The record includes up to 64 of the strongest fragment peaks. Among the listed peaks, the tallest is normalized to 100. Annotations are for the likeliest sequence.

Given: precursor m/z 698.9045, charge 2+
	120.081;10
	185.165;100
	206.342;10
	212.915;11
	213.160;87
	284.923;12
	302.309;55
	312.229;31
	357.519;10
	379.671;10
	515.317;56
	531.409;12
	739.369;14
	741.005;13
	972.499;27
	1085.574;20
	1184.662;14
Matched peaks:
y5: 515.317
y9: 972.499
y10: 1085.574
y11: 1184.662
b2: 213.160
b3: 312.229
a2: 185.165
Potential peptides:
1. VIVIDINDPLASK, probability 0.90
PTMs: none; Monoisotopic mass: 1395.7973 Da; Backbone bonds with an ion: 4 of 12; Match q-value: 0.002; Neutral mass: 1395.794 Da

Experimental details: The study covers Hordeum vulgare and Rhizopus arrhizus. The sample: treatment: solid-state fermentation with Rhizopus oryzae; material: brewer's spent grain. Cleavage enzyme: trypsin. Tandem mass spectra were obtained on Q Exactive HF by means of HCD fragmentation.